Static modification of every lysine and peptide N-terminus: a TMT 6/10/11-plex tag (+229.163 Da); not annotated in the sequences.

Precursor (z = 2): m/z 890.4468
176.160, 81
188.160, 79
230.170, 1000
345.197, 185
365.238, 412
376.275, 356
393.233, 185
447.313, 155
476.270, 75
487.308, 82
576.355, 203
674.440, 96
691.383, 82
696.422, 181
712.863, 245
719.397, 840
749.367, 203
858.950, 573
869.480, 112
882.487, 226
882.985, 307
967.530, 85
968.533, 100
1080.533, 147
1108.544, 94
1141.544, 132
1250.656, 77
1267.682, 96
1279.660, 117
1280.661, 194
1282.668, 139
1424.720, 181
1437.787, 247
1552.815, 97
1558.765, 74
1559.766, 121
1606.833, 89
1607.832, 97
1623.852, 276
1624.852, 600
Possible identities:
* YM[+15.9949]ASDLYDEAK (99%)
Formula: C73[13C]8H124N14[15N]2O26S; Monoisotopic mass: 1778.8802 Da; Mass error: -0.7 ppm; Intensity explained: 33%; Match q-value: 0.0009; Protein match: MICOS complex subunit (Mic26-27, Q9VEY5); Position in protein: 208-218; Observed mass: 1778.879 Da; Stretches of unproven order: M2-D5, L6-Y7
Identified fragments: 230.170 (whole tag), 365.238 (a1), 376.275 (y1), 576.355 (y3), 749.367 (b5-CH4SO), 393.233 (b1), 447.313 (y2), 968.533 (y6 isotope), 967.530 (y6), 691.383 (y4), 476.270 (b2-CH4SO)

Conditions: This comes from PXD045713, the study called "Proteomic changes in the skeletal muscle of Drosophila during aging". organism=Drosophila melanogaster. Conditions of this sample: run type: fraction series; strain: w1118; material: thorax (skeletal muscle), male; mixed conditions: age 1 week and 8 weeks; fraction: 13. Protease: trypsin. Data were collected with HCD fragmentation on Orbitrap Fusion.